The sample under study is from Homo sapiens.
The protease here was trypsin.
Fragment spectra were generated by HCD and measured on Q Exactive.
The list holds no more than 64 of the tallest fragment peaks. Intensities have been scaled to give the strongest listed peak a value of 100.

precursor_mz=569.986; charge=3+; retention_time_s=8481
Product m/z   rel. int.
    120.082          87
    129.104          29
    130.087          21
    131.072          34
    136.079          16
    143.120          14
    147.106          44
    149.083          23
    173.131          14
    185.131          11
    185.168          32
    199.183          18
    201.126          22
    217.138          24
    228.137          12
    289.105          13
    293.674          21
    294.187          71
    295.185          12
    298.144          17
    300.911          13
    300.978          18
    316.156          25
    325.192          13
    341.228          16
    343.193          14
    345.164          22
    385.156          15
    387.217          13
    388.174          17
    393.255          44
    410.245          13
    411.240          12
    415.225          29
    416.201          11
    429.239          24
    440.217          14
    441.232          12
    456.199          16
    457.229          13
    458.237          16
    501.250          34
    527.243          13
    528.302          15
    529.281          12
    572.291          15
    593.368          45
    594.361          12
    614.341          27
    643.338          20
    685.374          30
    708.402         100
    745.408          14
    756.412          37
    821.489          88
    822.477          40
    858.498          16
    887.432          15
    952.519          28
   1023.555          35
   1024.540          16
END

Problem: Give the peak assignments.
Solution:
393.255,y3
593.368,y5
708.402,y6
821.489,y7
411.240,y7 2+
952.519,y8
1023.555,y9
501.250,b4
614.341,b5
685.374,b6
756.412,b7
887.432,b8
129.104,y1-H2O
130.087,y1-NH3
185.168,a2
173.131,internal TV-CO
185.131,internal LA
201.126,internal TV
228.137,internal VQ
416.201,internal C[Carbamidomethyl]LAA
429.239,internal LDTV
120.082,immonium F

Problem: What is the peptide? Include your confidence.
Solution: IVQC[Carbamidomethyl]LAAMLDTVVFK
P(correct): 99%

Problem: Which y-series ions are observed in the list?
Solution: y3, y5, y6, y7, y8 and y9.

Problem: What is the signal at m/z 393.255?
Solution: m/z 393.255 is due to y3, that is, the last 3 residues (VFK), charge 1+.

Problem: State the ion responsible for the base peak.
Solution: m/z 708.402 is due to y6, that is, the last 6 residues (DTVVFK), charge 1+.

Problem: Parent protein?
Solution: 26S proteasome non-ATPase regulatory subunit 14 (PSMD14, O00487), residues 296 to 310.